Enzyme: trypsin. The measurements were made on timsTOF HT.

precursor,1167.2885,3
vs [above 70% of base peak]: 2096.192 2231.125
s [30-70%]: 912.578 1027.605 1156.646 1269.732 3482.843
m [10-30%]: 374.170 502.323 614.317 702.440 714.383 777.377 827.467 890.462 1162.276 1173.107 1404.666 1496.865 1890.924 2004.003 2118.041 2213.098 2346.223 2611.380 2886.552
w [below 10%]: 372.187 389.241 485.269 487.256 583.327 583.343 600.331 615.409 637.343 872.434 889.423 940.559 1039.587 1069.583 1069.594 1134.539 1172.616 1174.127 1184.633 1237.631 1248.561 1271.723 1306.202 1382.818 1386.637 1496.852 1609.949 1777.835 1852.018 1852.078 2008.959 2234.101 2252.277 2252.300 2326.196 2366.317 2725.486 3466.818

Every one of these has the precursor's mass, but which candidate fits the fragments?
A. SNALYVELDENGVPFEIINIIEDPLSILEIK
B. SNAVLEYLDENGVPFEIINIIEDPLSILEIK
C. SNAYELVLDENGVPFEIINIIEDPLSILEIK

Answer: B

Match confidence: very high, 99%
Annotation:
m/z 372.187: b4
m/z 374.170: int PFE
m/z 389.241: y3
m/z 485.269: b5
m/z 487.256: int PFEI
m/z 502.323: y4
m/z 614.317: b6
m/z 615.409: y5
m/z 702.440: y6
m/z 714.383: int PFEIIN
m/z 777.377: b7
m/z 890.462: b8
m/z 912.578: y8
m/z 1027.605: y9
m/z 1039.587: y18-18^2+
m/z 1134.539: b10
m/z 1156.646: y10
m/z 1248.561: b11
m/z 1269.732: y11
m/z 1382.818: y12
m/z 1386.637: b13-18
m/z 1404.666: b13
m/z 1496.852: y13
m/z 1609.949: y14
m/z 1777.835: b16
m/z 1852.078: y16
m/z 1890.924: b17
m/z 2004.003: b18
m/z 2096.192: y18
m/z 2118.041: b19
m/z 2213.098: b20-18
m/z 2231.125: b20
m/z 2252.277: y20
m/z 2326.196: b21-18
m/z 2366.317: y21
m/z 2886.552: y25